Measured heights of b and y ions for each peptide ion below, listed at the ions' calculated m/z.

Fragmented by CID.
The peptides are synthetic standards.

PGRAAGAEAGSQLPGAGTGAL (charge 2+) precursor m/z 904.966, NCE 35
1166.591 : 1.00 b_13
643.341 : 0.80 y_8
839.419 : 0.23 b_20++
1053.507 : 0.15 b_12
756.425 : 0.12 y_9
710.358 : 0.11 b_8
1391.703 : 0.09 b_16
781.395 : 0.09 b_9
775.390 : 0.06 b_18++
838.417 : 0.05 b_10
696.355 : 0.04 b_16++
581.315 : 0.04 b_7
724.866 : 0.04 b_17++
1099.574 : 0.04 y_13
803.900 : 0.03 b_19++
1320.666 : 0.03 b_15
453.257 : 0.03 b_5
1028.537 : 0.03 y_12
925.449 : 0.02 b_11
418.230 : 0.02 y_5
1228.617 : 0.02 y_14
1263.644 : 0.02 b_14
382.220 : 0.02 b_4
489.267 : 0.02 y_6
1356.675 : 0.02 y_16
884.484 : 0.02 y_10
1448.724 : 0.01 b_17
510.278 : 0.01 b_6
856.440 : 0.01 y_20++
546.288 : 0.01 y_7
583.799 : 0.01 b_13++
660.836 : 0.01 b_15++
971.516 : 0.01 y_11
632.326 : 0.01 b_14++
827.929 : 0.01 y_19++
311.183 : 0.01 b_3
527.257 : 0.01 b_12++
1427.713 : 0.01 y_17
1498.750 : 0.01 y_18
361.208 : 0.01 y_4
1299.654 : 0.01 y_15
463.228 : 0.01 b_11++
1606.793 : 0.01 b_19
1549.772 : 0.01 b_18
1654.851 : 0.01 y_19
1711.872 : 0.01 y_20
260.160 : 0.01 y_3
1677.830 : 0.01 b_20

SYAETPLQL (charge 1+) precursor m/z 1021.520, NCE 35
470.297 : 1.00 y_4
890.425 : 0.65 b_8
571.345 : 0.20 y_5
762.367 : 0.15 b_7
771.425 : 0.12 y_7
552.230 : 0.08 b_5
700.388 : 0.07 y_6
373.245 : 0.01 y_3
649.283 : 0.01 b_6
451.182 : 0.01 b_4
934.488 : 0.01 y_8
322.140 : 0.01 b_3

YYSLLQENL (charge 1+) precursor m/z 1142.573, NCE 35
897.435 : 1.00 b_7
1011.478 : 0.78 b_8
768.393 : 0.58 b_6
503.246 : 0.45 y_4
816.446 : 0.37 y_7
616.330 : 0.33 y_5
640.334 : 0.29 b_5
729.414 : 0.19 y_6
979.509 : 0.12 y_8
527.250 : 0.06 b_4
414.166 : 0.06 b_3
375.187 : 0.03 y_3
327.134 : 0.01 b_2

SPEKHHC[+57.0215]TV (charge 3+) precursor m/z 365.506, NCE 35
489.217 : 1.00 b_8++
504.240 : 0.40 y_8++
455.714 : 0.21 y_7++
358.677 : 0.15 b_6++
391.192 : 0.07 y_6++
118.086 : 0.06 y_1
314.135 : 0.05 b_3
438.693 : 0.03 b_7++
185.092 : 0.03 b_2
290.148 : 0.03 b_5++
379.165 : 0.03 y_3
516.224 : 0.02 y_4
219.134 : 0.02 y_2
653.282 : 0.01 y_5
442.230 : 0.01 b_4
110.071 : 0.01 imm. H
258.615 : 0.01 y_4++
579.289 : 0.01 b_5
781.377 : 0.01 y_6

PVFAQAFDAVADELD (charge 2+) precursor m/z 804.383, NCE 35
1046.531 : 1.00 b_10
562.235 : 0.62 y_5
761.398 : 0.41 b_7
1117.568 : 0.36 b_11
1361.637 : 0.32 b_13
661.304 : 0.30 y_6
947.462 : 0.28 b_9
847.368 : 0.24 y_8
614.330 : 0.22 b_6
1065.474 : 0.16 y_10
994.436 : 0.16 y_9
732.341 : 0.16 y_7
543.293 : 0.15 b_5
876.425 : 0.14 b_8
1232.595 : 0.11 b_12
491.198 : 0.11 y_4
415.234 : 0.06 b_4
344.197 : 0.05 b_3
1264.569 : 0.05 y_12
376.171 : 0.04 y_3
247.129 : 0.04 y_2
1193.532 : 0.03 y_11
1510.706 : 0.01 y_14

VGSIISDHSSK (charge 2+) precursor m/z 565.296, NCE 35
773.379 : 1.00 y_7
660.295 : 0.97 y_6
515.762 : 0.50 y_10++
487.251 : 0.45 y_9++
458.236 : 0.16 y_4
443.735 : 0.14 y_8++
886.463 : 0.12 y_8
573.263 : 0.11 y_5
357.213 : 0.10 b_4
244.129 : 0.09 b_3
470.297 : 0.09 b_5
809.415 : 0.08 b_8
321.177 : 0.08 y_3
387.193 : 0.07 y_7++
973.495 : 0.06 y_9
672.356 : 0.06 b_7
1030.516 : 0.05 y_10
896.447 : 0.05 b_9
983.479 : 0.05 b_10
234.145 : 0.03 y_2
330.651 : 0.02 y_6++
492.243 : 0.01 b_10++
448.727 : 0.01 b_9++
405.211 : 0.01 b_8++
287.135 : 0.01 y_5++

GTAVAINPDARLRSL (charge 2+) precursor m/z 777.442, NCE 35
715.457 : 1.00 y_6
910.463 : 0.39 b_10
698.407 : 0.28 y_13++
668.378 : 0.26 b_13++
711.894 : 0.12 b_14++
927.537 : 0.10 y_8
513.303 : 0.09 b_6
839.426 : 0.08 b_9
627.346 : 0.08 b_7
400.219 : 0.08 b_5
1041.580 : 0.07 y_9
613.354 : 0.06 y_11++
521.294 : 0.05 y_9++
488.319 : 0.05 y_4
1066.564 : 0.05 b_11
662.888 : 0.04 y_12++
577.836 : 0.03 y_10++
1225.701 : 0.03 y_11
464.272 : 0.03 y_8++
1154.664 : 0.03 y_10
375.235 : 0.02 y_3
748.931 : 0.02 y_14++
329.182 : 0.02 b_4
1179.648 : 0.02 b_12
644.420 : 0.02 y_5
830.484 : 0.02 y_7
724.399 : 0.01 b_8
230.114 : 0.01 b_3
415.746 : 0.01 y_7++
1324.770 : 0.01 y_12
590.328 : 0.01 b_12++
1395.807 : 0.01 y_13
1335.749 : 0.01 b_13

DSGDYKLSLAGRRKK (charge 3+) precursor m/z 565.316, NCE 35
746.441 : 1.00 y_13++
514.838 : 0.92 y_9++
660.417 : 0.81 y_11++
578.885 : 0.58 y_10++
717.931 : 0.57 y_12++
774.418 : 0.46 b_14++
554.269 : 0.43 b_11++
458.296 : 0.19 y_8++
538.178 : 0.17 b_5
375.115 : 0.15 b_4
260.088 : 0.13 b_3
710.371 : 0.12 b_13++
789.957 : 0.12 y_14++
587.410 : 0.11 y_4
203.066 : 0.09 b_2
632.320 : 0.05 b_12++
490.240 : 0.04 b_9++
358.238 : 0.04 y_6++
915.585 : 0.03 y_8
431.309 : 0.03 y_3
779.357 : 0.03 b_7
866.389 : 0.03 b_8
414.780 : 0.03 y_7++
644.431 : 0.03 y_5
275.208 : 0.02 y_2
666.273 : 0.02 b_6
828.553 : 0.02 y_7
216.158 : 0.02 y_3++
294.209 : 0.01 y_4++
1050.510 : 0.01 b_10
390.182 : 0.01 b_7++
1028.669 : 0.01 y_9
1263.633 : 0.01 b_12
979.473 : 0.01 b_9
1156.764 : 0.01 y_10
1107.532 : 0.01 b_11